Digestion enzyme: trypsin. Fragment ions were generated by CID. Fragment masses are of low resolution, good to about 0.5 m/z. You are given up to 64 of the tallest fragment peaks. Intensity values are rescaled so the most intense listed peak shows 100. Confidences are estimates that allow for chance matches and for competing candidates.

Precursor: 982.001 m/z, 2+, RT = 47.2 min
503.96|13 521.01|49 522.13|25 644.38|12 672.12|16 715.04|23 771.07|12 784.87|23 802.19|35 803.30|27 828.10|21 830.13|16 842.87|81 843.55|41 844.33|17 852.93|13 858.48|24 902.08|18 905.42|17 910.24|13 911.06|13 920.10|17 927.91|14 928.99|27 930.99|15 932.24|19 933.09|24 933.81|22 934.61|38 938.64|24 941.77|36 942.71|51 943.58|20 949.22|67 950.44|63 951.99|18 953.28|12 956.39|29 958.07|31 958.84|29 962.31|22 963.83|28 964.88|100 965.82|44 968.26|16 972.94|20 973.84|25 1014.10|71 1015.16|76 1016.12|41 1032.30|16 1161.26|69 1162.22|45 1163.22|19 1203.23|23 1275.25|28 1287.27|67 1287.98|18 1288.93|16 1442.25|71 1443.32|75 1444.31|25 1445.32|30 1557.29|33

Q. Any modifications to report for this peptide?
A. None.

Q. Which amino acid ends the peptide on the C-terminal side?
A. K, lysine.

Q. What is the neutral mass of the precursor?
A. 1961.987 Da [(m/z − 1.00728) × 2].

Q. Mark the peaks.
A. 503.96 is b(4)-NH3, 521.01 is b(4), 644.38 is y(6), 672.12 is b(6)-NH3, 715.04 is y(7), 802.19 is b(7), 828.10 is y(8), 842.87 is y(16)^2+, 932.24 is b(8)-NH3, 949.22 is b(8), 972.94 is parent-H2O^2+, 1014.10 is y(10), 1161.26 is y(11), 1162.22 is y(11) isotope

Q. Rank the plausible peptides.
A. YDKNPALFGELAQGQSPK, 0.99

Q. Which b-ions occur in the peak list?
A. b4, b7 and b8.